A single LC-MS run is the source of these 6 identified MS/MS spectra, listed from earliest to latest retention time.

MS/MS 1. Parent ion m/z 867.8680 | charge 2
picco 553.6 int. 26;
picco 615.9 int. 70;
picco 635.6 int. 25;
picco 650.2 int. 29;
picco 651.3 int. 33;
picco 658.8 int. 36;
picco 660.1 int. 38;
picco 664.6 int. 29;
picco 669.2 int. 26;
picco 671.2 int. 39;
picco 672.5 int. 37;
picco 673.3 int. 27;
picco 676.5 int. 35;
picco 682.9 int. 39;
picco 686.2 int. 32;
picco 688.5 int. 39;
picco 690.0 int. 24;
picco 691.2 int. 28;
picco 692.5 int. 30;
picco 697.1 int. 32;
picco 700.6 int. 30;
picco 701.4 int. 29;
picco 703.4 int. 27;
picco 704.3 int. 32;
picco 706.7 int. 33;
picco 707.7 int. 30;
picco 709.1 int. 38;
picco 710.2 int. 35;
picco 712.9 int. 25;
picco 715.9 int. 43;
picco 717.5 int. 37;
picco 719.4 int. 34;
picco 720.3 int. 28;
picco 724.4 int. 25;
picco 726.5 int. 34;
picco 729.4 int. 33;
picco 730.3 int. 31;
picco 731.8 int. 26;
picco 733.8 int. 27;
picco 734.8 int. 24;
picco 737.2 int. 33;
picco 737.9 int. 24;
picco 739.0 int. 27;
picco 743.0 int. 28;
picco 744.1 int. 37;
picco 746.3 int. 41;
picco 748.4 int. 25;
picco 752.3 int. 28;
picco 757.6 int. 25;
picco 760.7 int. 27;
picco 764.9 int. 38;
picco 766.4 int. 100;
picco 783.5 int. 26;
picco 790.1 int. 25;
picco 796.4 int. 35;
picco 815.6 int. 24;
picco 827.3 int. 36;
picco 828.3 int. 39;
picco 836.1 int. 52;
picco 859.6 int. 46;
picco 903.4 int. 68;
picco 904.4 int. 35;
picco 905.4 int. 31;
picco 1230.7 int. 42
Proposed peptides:
1. GSVM(+15.99)NPN(+0.98)DHPHGGGEGR, probability 0.90
Share of listed intensity explained: 18%
Peak annotations: 615.9: y12++, 669.2: y7, 717.5: b7, 748.4: y8-H2O, 766.4: y8, 903.4: y9, 904.4: y9 isotope, 1230.7: y12

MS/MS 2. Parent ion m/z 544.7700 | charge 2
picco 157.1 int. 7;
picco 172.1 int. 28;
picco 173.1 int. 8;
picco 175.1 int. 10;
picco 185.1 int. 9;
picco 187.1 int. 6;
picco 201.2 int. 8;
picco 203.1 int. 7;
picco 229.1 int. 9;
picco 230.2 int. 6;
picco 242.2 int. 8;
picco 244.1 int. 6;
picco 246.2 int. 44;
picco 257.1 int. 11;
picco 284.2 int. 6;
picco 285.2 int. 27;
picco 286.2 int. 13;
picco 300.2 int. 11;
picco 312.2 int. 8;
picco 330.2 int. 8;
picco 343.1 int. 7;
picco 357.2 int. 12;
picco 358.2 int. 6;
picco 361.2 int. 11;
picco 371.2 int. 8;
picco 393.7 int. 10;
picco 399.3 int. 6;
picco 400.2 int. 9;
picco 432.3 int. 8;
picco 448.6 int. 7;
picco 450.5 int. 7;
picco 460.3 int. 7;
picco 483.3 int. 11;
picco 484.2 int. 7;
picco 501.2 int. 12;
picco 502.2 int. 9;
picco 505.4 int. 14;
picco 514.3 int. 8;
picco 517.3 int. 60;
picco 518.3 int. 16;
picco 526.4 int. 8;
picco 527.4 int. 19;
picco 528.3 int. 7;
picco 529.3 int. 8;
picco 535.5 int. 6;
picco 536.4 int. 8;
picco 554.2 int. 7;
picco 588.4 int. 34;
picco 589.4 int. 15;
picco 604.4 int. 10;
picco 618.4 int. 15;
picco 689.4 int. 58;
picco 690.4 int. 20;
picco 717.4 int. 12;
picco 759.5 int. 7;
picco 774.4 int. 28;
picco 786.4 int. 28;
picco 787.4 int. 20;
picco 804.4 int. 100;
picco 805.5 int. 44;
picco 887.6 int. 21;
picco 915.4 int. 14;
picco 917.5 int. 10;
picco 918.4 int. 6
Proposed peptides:
1. (+43.01)-GALDTAGVDAR, probability 0.85
Share of listed intensity explained: 60%
Peak annotations: 157.1: y1-H2O, 172.1: b2, 175.1: y1, 229.1: y2-NH3, 246.2: y2, 257.1: a3, 285.2: b3, 343.1: y3-H2O, 361.2: y3, 400.2: b4, 460.3: y4, 483.3: b5-H2O, 501.2: b5, 517.3: y5, 518.3: y5 isotope, 554.2: b6-H2O, 588.4: y6, 589.4: y6 isotope, 689.4: y7, 690.4: y7 isotope, 786.4: y8-H2O, 804.4: y8, 805.5: y8 isotope, 917.5: y9, 918.4: y9 isotope

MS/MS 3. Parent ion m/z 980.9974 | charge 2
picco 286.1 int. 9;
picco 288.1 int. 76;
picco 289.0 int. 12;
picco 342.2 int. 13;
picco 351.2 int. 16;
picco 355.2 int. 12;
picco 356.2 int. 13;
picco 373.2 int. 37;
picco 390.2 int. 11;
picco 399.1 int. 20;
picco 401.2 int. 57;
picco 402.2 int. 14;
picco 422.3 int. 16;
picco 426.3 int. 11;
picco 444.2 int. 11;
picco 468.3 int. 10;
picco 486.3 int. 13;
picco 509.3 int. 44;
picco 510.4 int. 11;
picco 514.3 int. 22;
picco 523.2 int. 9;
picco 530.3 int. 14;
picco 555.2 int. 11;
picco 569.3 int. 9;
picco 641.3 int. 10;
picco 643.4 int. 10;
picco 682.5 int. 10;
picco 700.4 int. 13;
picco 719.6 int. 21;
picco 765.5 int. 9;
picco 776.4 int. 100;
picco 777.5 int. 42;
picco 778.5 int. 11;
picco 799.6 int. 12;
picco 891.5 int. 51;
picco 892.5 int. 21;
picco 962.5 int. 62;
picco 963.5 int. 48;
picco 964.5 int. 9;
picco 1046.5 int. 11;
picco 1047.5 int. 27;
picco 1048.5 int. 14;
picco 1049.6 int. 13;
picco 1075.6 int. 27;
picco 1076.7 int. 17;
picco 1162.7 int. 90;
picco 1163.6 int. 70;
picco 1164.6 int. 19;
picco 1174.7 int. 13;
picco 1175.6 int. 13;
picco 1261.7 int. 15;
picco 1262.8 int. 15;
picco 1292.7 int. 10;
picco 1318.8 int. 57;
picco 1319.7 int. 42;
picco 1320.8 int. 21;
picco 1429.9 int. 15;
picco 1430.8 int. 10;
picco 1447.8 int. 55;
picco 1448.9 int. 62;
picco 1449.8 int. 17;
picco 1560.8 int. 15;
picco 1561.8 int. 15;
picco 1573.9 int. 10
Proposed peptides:
1. N(+0.98)GDLIEGVSLADGPISAGFK, probability 0.90
Share of listed intensity explained: 68%
Peak annotations: 288.1: b3, 351.2: y3, 373.2: a4, 401.2: b4, 402.2: b4 isotope, 422.3: y4, 486.3: a5, 509.3: y5, 510.4: y5 isotope, 514.3: b5, 643.4: b6, 700.4: b7, 719.6: y7, 776.4: y8, 777.5: y8 isotope, 891.5: y9, 892.5: y9 isotope, 962.5: y10, 963.5: y10 isotope, 1075.6: y11, 1076.7: y11 isotope, 1162.7: y12, 1163.6: y12 isotope, 1261.7: y13, 1318.8: y14, 1319.7: y14 isotope, 1447.8: y15, 1560.8: y16, 1561.8: y16 isotope

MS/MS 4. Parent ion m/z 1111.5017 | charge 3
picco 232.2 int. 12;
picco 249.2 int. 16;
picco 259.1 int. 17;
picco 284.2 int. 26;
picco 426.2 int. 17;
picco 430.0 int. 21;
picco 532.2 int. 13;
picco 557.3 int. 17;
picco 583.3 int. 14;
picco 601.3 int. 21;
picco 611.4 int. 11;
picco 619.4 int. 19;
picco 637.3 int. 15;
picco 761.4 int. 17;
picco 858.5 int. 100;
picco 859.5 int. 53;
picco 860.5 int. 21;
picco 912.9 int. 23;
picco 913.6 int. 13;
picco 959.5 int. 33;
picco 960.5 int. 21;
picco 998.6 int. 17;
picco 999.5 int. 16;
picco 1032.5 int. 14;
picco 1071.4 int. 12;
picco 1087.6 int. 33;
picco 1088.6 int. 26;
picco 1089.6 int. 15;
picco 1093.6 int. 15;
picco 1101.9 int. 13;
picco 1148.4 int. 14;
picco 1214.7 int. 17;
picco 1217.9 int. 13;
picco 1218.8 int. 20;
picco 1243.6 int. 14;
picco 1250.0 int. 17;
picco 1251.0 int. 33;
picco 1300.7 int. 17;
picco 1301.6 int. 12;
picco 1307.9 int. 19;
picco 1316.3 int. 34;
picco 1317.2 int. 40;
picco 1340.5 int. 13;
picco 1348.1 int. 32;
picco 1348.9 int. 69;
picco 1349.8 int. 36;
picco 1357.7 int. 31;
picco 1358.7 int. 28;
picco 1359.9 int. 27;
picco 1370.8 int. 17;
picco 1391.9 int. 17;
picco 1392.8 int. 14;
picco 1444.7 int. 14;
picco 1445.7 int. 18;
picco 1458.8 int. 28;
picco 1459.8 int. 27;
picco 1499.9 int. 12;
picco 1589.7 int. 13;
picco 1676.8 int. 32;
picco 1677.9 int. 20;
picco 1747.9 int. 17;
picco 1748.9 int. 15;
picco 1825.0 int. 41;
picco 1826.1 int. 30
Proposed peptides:
1. EFGDTSPVGM(+15.99)TFGELASMTGGGVQTPGFMGHGR at M+1, probability 0.95
Share of listed intensity explained: 54%
Peak annotations: 232.2: y2, 249.2: a2, 259.1: b2-H2O, 426.2: y4, 430.0: y8++, 532.2: b5-H2O, 557.3: y5, 583.3: y18+++, 637.3: b6, 761.4: y7, 858.5: y8, 859.5: y8 isotope, 959.5: y9, 960.5: y9 isotope, 1087.6: y10, 1088.6: y10 isotope, 1148.4: y23++, 1243.6: y12, 1250.0: y25++, 1300.7: y13, 1301.6: y13 isotope, 1348.1: y27++, 1357.7: y14, 1358.7: y14 isotope, 1391.9: y28++, 1444.7: b29-H2O++, 1458.8: y15, 1459.8: y15 isotope, 1499.9: y30++, 1589.7: y16, 1676.8: y17, 1677.9: y17 isotope, 1747.9: y18, 1748.9: y18 isotope

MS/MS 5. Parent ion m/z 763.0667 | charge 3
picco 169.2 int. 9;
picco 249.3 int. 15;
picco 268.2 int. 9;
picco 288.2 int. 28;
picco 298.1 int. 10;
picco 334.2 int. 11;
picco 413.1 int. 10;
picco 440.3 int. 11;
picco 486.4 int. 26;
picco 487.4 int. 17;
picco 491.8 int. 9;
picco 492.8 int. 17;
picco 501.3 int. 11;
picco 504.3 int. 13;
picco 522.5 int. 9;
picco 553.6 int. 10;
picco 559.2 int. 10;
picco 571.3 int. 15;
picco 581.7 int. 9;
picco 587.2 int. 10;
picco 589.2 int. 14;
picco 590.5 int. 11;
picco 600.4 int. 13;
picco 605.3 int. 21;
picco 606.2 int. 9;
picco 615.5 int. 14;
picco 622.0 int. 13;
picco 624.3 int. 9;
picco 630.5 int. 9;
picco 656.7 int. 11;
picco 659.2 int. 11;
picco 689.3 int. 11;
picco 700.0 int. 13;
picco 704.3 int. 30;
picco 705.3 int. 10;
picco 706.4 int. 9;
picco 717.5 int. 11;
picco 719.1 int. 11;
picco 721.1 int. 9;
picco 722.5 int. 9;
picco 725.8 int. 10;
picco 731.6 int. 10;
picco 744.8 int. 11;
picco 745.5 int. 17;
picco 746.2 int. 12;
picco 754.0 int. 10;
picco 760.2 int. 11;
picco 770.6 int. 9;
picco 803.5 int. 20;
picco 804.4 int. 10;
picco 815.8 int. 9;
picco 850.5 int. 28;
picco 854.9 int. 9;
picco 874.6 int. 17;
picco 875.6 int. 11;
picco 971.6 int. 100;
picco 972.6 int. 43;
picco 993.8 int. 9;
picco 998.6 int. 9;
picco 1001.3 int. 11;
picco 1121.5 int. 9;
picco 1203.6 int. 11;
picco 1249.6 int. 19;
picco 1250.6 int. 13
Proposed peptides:
1. EVDGGMETLSLALPAVVTTDLR, probability 0.90
Share of listed intensity explained: 42%
Peak annotations: 288.2: y2, 440.3: b5-H2O, 486.4: y9++ or y4-H2O, 504.3: y4, 571.3: b6-H2O, 589.2: b6, 605.3: y5, 606.2: y5 isotope, 659.2: b13++, 704.3: y6, 705.3: y6 isotope, 803.5: y7, 804.4: y7 isotope, 850.5: y16++, 874.6: y8, 875.6: y8 isotope, 971.6: y9, 1203.6: b12

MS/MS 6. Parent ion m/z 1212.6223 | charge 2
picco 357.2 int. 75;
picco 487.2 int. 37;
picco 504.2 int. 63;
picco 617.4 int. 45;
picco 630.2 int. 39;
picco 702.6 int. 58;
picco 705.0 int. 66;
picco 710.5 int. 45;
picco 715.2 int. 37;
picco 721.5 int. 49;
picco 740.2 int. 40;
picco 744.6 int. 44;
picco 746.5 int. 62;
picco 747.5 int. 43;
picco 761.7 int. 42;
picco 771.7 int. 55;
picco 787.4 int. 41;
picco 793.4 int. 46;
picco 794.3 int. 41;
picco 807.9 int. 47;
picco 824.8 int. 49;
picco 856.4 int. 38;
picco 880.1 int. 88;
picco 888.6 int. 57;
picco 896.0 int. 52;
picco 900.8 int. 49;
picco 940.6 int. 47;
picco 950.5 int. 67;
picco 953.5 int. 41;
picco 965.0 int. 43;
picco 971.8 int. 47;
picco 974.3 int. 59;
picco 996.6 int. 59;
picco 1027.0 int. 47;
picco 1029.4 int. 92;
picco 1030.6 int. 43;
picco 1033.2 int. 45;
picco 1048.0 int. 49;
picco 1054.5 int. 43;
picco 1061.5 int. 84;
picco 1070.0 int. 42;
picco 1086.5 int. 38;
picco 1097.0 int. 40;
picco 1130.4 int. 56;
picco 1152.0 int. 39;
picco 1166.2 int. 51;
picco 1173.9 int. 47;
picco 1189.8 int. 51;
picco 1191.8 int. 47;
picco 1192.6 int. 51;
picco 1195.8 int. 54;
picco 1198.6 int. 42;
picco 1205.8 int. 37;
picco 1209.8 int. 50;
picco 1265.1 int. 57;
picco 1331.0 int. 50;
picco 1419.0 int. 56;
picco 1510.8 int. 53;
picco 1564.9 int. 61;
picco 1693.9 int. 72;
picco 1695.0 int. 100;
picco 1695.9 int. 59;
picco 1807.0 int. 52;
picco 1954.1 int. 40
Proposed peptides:
1. IAGDIFIEFSEATGLDNAAEIVK at M+1, probability 0.85
Share of listed intensity explained: 10%
Peak annotations: 357.2: b4, 617.4: b6, 1564.9: y15, 1693.9: y16, 1807.0: y17, 1954.1: y18

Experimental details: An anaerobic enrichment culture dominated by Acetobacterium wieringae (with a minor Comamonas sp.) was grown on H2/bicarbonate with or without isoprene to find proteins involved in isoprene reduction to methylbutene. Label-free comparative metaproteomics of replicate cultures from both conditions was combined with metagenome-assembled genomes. Sample conditions: organism: enrichment culture (Acetobacterium wieringae and Comamonas sp.); material: cells; medium: H2/bicarbonate minimal medium; treatment: no isoprene; time: 10 days. Peptides were produced with trypsin as the protease. Recorded with HCD fragmentation (instrument: Orbitrap Fusion Lumos). Low-resolution MS/MS; allow 0.5 m/z on fragment masses.